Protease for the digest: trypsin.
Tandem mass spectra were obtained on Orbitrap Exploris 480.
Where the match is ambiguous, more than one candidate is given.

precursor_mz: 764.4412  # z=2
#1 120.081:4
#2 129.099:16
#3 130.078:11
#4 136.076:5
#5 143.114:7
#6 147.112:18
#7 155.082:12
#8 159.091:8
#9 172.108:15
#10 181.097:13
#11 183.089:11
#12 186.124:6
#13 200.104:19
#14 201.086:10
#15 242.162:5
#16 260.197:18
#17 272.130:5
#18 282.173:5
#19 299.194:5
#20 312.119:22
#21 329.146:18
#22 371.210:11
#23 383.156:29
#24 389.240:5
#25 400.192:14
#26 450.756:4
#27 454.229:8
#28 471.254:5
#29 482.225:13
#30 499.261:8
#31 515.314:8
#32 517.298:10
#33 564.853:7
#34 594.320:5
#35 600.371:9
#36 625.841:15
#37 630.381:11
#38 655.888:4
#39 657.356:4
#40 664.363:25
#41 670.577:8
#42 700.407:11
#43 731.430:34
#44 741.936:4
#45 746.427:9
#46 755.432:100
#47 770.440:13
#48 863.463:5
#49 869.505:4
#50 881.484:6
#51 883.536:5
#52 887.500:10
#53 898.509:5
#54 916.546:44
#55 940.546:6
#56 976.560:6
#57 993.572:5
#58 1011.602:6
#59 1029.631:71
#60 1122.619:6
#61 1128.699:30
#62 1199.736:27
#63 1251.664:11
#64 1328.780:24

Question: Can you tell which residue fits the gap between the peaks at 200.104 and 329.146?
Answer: The distance between the peaks is 129.042, which fits the residue mass of glutamate (E), 129.043.

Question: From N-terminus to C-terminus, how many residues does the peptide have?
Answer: Peptide length = 13 residues.

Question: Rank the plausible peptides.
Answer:
- QAEAVLK[Carbamidomethyl]TLQELK (prob. 0.90)

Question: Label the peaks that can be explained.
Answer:
147.112 y1
260.197 y2
389.240 y3
517.298 y4
630.381 y5
731.430 y6
916.546 y7
1029.631 y8
515.314 y8++
1128.699 y9
564.853 y9++
1199.736 y10
600.371 y10++
1328.780 y11
700.407 y12++
200.104 b2
329.146 b3
655.888 y11-H2O++
312.119 b3-NH3
383.156 b4-NH3
482.225 b5-NH3
594.320 b6-H2O
993.572 b9-H2O
1122.619 b10-NH3
1251.664 b11-NH3
625.841 b11-H2O++
172.108 a2
755.432 prec-H2O++
201.086 int(AE)